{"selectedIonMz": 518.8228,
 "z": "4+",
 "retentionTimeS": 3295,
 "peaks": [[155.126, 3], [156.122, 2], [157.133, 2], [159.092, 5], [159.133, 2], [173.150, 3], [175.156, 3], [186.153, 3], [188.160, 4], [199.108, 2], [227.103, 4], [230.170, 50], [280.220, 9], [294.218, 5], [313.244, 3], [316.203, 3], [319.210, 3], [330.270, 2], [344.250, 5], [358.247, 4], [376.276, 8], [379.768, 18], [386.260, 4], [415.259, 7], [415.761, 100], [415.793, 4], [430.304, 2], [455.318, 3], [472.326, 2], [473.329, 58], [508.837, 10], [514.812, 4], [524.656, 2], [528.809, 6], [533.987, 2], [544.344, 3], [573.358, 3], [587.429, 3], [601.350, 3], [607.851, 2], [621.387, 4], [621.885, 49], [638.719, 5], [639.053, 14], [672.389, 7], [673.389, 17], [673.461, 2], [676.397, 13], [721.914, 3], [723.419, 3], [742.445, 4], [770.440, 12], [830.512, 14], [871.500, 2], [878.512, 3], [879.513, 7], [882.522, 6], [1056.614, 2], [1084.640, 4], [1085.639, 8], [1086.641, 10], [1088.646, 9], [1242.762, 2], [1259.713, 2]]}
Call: [+229.1629]-K[+229.1629]QDPEWK[+229.1629]PK[+229.1629] (prob. 0.99)
PTMs: a TMT 6/10/11-plex tag on the N-terminus, a TMT 6/10/11-plex tag on K1, a TMT 6/10/11-plex tag on K7 and a TMT 6/10/11-plex tag on K9; Precursor mass error: +0.9 ppm; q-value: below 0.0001; Taxon: Homo sapiens; Stretches of unproven order: none
Assigned peaks: 159.09: imm W; 199.11: internal PE-CO; 227.10: internal PE; 230.17: intact tag; 294.22: b1++; 358.25: b2++; 376.28: y1; 415.76: b3++; 415.79: y3++; 455.32: y2-H2O; 473.33: y2; 508.84: y4++; 528.81: b5++; 533.99: b7+++; 544.34: internal WK[+229.1629]; 573.36: y5++; 587.43: b1; 621.89: y6++; 673.39: internal EWK[+229.1629]; 770.44: internal PEWK[+229.1629]; 830.51: b3; 1056.61: b5; 1242.76: y6

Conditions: The sample derives from Homo sapiens. The sample: strain: HUDEP2; material: cells; mixed conditions: wild type and HBB knockout. Digested with trypsin. Setup: LTQ Orbitrap, HCD.